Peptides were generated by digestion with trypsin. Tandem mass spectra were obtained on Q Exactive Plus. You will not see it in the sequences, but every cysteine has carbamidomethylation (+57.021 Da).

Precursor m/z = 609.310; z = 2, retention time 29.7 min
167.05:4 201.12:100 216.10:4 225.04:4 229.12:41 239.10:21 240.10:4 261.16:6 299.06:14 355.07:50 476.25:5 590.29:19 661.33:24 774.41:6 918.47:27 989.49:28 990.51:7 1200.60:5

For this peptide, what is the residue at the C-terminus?
Lysine (K)

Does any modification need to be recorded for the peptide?
No, nothing to report.

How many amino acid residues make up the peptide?
Number of residues: 12.

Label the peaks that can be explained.
201.12 is a2, 229.12 is b2, 989.49 is y10, 918.47 is y9, 661.33 is y6, 590.29 is y5, 261.16 is y2, 774.41 is y7, 476.25 is y4, 216.10 is internal SQ

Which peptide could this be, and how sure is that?
DIAGSLANSQNK
Confidence: very strong

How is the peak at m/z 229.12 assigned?
You are looking at b2 at m/z 229.12, which corresponds to the first 2 residues (DI), charge 1+.

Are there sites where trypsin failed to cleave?
None present.

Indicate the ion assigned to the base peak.
What appears at m/z 201.12 is a2, namely the first 2 residues (DI), charge 1+, minus CO.